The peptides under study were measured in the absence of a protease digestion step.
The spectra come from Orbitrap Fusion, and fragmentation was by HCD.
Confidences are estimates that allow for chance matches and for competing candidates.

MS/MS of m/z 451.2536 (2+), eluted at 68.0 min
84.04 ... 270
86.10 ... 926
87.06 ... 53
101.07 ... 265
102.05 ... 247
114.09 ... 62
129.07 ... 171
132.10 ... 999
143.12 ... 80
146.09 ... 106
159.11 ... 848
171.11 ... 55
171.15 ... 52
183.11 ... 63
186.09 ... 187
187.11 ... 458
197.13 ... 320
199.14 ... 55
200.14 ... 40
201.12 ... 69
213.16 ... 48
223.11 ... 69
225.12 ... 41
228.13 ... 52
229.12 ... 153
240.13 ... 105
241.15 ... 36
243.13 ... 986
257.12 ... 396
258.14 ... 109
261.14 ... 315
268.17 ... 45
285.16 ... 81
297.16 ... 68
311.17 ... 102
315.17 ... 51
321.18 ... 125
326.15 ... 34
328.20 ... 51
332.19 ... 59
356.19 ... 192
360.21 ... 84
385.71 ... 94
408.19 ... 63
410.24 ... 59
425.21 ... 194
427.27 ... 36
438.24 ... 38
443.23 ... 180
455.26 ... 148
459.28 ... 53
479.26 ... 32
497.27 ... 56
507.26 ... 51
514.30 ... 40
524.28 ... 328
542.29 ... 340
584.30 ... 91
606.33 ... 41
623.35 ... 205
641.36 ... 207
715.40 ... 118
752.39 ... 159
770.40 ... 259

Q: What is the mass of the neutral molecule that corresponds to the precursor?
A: 900.493 Da, where the mass equals 2 times (m/z − 1.00728).

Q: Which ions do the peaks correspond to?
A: 132.10 = y1 +L | 261.14 = y2 +E | 360.21 = y3 +V | 459.28 = y4 +V | 715.40 = y7 +AGQ | 187.11 = b2 +SV | 258.14 = b3 +A | 315.17 = b4 +G | 443.23 = b5 +Q | 542.29 = b6 +V | 641.36 = b7 +V | 770.40 = b8 +E | 114.09 = y1-H2O | 243.13 = y2-H2O | 240.13 = b3-H2O | 297.16 = b4-H2O | 425.21 = b5-H2O | 524.28 = b6-H2O | 623.35 = b7-H2O | 752.39 = b8-H2O | 159.11 = a2 | 514.30 = a6 | 129.07 = int(AG) | 143.12 = int(VA-CO) | 171.11 = int(VA) | 171.15 = int(VV-CO) | 186.09 = int(GQ) | 199.14 = int(VV) | 200.14 = int(QV-CO) | 201.12 = int(VE-CO) | 228.13 = int(QV) | 229.12 = int(VE) | 257.12 = int(AGQ) | 285.16 = int(GQV) | 356.19 = int(VAGQ) | 84.04 = E-H2O immonium | 86.10 = L/I immonium | 101.07 = Q immonium | 102.05 = E immonium

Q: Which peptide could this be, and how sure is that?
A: SVAGQVVEL (firm)